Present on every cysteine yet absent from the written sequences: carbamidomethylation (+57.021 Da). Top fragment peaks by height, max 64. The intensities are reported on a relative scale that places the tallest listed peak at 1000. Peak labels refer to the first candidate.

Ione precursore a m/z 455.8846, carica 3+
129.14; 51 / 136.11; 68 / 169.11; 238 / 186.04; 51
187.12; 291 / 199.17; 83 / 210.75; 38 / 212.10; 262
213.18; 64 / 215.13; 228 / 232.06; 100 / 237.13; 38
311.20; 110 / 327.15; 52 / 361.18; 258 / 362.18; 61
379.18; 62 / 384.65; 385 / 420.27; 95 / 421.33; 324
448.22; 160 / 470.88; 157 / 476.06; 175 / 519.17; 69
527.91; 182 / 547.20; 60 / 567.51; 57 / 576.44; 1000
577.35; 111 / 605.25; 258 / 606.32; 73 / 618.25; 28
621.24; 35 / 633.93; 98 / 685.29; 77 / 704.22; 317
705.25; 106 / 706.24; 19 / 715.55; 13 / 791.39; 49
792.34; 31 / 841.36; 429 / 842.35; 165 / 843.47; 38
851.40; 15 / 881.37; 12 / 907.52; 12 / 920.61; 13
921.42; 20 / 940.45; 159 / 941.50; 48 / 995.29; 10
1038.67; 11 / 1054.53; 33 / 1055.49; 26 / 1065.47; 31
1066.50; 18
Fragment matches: 232.06 y2 +GR; 361.18 y3 +E; 476.06 y4 +D; 605.25 y5 +E; 704.22 y6 +V; 841.36 y7 +H; 421.33 y7^2; 940.45 y8 +V; 470.88 y8^2; 1054.53 y9 +N; 527.91 y9^2; 576.44 y10^2 +P; 384.65 y10^3; 633.93 y11^2 +D; 215.13 b2 +VD; 187.12 a2; 362.18 y3 13C; 606.32 y5 13C; 705.25 y6 13C; 842.35 y7 13C; 941.50 y8 13C; 1055.49 y9 13C
Best match: VDPNVHVEDEGR, probability 99%
Theoretical neutral mass: 1364.6321 Da
Precursor error: -0.1 ppm
Share of listed intensity explained: 70%
Bond coverage: 10 of 11
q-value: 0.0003
Source protein: Lectin, mannose-binding 2-like b (lman2lb, Q08C89)
Location: 304-315
Taxon: Danio rerio
Stretches of unproven order: G11-R12

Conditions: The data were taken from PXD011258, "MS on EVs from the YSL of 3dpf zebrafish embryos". Sample source (organism): Danio rerio. Recorded for this sample: material: extracellular vesicles. The proteins had been digested by trypsin. Acquired on LTQ Orbitrap with HCD. Fragment m/z values are accurate only to about 0.5.